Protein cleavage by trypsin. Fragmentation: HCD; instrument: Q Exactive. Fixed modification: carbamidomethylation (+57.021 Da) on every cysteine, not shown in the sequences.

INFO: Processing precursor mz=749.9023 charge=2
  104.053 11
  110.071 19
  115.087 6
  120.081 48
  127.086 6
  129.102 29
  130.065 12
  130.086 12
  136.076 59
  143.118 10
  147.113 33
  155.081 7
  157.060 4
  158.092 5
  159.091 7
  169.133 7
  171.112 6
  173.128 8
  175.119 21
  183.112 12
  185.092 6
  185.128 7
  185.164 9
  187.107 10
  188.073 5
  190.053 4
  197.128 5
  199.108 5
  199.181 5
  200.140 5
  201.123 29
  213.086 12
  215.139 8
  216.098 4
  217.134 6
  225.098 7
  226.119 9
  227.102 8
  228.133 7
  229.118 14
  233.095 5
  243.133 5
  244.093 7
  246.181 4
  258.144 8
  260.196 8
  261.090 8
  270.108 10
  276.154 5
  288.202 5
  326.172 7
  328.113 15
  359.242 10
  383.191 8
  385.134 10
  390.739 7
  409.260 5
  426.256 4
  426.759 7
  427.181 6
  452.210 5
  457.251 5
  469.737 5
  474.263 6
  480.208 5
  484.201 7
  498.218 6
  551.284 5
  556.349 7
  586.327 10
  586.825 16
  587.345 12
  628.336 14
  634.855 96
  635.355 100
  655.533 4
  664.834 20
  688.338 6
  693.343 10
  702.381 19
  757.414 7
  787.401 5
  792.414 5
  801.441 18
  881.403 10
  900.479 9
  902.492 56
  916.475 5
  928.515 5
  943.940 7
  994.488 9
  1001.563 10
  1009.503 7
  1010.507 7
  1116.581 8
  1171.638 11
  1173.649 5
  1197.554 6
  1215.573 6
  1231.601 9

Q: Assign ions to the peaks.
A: 175.119 (y1); 288.202 (y2); 359.242 (y3); 474.263 (y4); 587.345 (y5); 702.381 (y6); 801.441 (y7); 902.492 (y8); 1001.563 (y9); 1116.581 (y10); 1231.601 (y11); 664.834 (y12++); 693.343 (y13++); 171.112 (b2); 383.191 (b4); 498.218 (b5); 158.092 (y1-NH3); 480.208 (b5-H2O); 143.118 (a2); 270.108 (internal GPD); 328.113 (internal PDD); 385.134 (internal GPDD); 427.181 (internal PDDV)

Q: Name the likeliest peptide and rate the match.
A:
  LGPDDVTVDIDAIR [90%]

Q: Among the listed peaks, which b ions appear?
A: b2, b4 and b5.